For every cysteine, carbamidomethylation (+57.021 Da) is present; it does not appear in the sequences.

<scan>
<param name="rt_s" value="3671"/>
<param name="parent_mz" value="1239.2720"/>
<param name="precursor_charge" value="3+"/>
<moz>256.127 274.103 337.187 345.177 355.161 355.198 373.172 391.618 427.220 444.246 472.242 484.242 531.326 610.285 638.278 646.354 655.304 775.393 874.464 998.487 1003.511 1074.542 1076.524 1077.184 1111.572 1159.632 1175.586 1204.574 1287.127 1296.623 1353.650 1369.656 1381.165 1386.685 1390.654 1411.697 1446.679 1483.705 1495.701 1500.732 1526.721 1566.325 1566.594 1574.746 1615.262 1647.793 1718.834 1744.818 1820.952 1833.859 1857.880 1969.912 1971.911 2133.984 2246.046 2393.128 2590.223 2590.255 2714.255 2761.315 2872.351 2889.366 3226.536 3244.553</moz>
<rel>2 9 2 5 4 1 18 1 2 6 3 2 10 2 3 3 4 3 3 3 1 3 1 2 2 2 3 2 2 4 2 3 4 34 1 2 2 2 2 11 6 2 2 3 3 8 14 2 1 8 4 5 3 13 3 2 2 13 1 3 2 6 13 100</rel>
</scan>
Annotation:
531.326: y4
646.354: y5 +D
775.393: y6 +E
874.464: y7 +V
1003.511: y8 +E
1074.542: y9 +A
1175.586: y10 +T
1386.685: y12 +PN
1500.732: y13 +N
1647.793: y14 +F
1718.834: y15 +A
1833.859: y16 +D
2133.984: y18 +YH
2590.255: y22
2761.315: y24 +GN
1381.165: y24++
3244.553: y29
373.172: b4
472.242: b5 +V
1369.656: y12-NH3
1483.705: y13-NH3
1287.127: y22-NH3++
2872.351: y25-H2O
3226.536: y29-H2O
355.161: b4-H2O
1526.721: b29-H2O++
345.177: a4
444.246: a5
256.127: internal PGT
274.103: internal SAD
355.198: internal VPGT
484.242: internal PGTVE
Interpretation: VSADVPGTVEGNPVFIYHDAFNPNTAEVEDLKDR
Posterior probability: 0.99
Also possible: none in contention
Mods: none | Molecular formula: C164H247N43O56 | Calculated monoisotopic mass: 3714.7802 Da | Cleavages seen: 17 of 33 | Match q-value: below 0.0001 | Protein: Tryptophan--tRNA ligase (trpS, A0A0B7GX31) | Neutral mass: 3714.794 Da | Residues whose order the peaks leave open: V1-D4, P6-E10, G11-N12, P13-I16, Y17-H18, P23-N24, L31-R34

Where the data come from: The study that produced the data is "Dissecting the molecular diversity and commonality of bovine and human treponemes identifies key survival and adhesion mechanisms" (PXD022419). Recorded for this sample: organism: Treponema phagedenis; material: cell pellet. enzyme=trypsin. MS instrument: Q Exactive.